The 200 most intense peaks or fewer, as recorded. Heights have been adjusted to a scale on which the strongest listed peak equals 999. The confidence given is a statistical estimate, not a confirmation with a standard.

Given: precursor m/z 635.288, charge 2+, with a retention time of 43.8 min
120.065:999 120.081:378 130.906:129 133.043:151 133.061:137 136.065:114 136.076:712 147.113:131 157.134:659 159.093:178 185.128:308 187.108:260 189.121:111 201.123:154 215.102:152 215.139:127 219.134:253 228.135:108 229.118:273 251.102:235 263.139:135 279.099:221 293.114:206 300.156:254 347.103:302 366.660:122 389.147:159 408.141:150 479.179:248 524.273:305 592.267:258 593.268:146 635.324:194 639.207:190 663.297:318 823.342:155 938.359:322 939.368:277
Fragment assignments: 120.065 y1, 219.134 y2, 185.128 b2, 300.156 b3, 592.267 b5, 663.297 b6, 938.359 b8, 201.123 y2-H2O, 157.134 a2, 229.118 int(ID), 251.102 int(DY-CO), 279.099 int(DY), 293.114 int(YE), 347.103 int(AC[Carbamidomethyl]D), 389.147 int(C[Carbamidomethyl]DL), 408.141 int(DYE), 479.179 int(DYEA), 133.043 immonium C(cam), 136.076 immonium Y, 593.268 b5 isotope, 939.368 b8 isotope
Leading candidate: AIDYEAC[Carbamidomethyl]DLVT (high, 99%)
PTMs: carbamidomethylation on C7 | Matched intensity: 69% | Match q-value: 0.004 | Species: Homo sapiens | Measured neutral mass: 1268.561 Da | Cleavage: one end was not made by the enzyme

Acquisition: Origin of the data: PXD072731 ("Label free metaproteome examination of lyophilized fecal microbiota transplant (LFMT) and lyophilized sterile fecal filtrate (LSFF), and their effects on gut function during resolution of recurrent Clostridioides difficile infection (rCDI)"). The biological source of the sample is Homo sapiens. Cleavage enzyme: trypsin. Fragmentation was carried out by HCD, with Orbitrap Exploris 480 as the instrument.